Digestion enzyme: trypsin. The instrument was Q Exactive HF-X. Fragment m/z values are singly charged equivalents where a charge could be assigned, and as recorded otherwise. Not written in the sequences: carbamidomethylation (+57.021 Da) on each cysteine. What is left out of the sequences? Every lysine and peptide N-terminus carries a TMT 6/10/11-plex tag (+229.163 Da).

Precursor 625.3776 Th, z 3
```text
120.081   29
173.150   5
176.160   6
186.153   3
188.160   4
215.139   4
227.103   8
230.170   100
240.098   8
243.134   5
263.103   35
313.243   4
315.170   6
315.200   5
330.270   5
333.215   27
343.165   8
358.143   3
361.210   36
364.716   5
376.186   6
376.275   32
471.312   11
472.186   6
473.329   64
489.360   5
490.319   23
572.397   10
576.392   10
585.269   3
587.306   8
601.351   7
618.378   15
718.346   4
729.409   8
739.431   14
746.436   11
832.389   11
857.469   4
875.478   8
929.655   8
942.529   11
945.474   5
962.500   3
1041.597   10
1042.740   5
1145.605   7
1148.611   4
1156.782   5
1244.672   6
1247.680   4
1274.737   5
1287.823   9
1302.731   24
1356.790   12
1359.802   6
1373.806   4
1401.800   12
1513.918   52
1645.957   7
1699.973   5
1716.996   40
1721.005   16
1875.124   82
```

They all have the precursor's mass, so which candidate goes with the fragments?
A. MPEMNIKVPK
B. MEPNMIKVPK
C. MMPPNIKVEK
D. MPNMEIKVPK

A
Matched b and y ion counts: 15 for A, 13 for B, 3 for C and 11 for D.

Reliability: 99%
Peak labels: intact tag = 230.17, y2 = 473.33, y9 = 1513.92, b1 = 361.21, y1 = 376.28, a1 = 333.22, b7 = 1302.73, b8 = 1401.80, b5 = 832.39, int. PEMNIK = 942.53, y3 = 572.40, y7 = 1287.82, y4 = 929.66, b3 = 587.31, int. PEMN = 472.19, a7 = 1274.74, b6 = 945.47, y5 = 1042.74, y6 = 1156.78, a8 = 1373.81, b4 = 718.35, int. PEMNI = 585.27, int. PEM = 358.14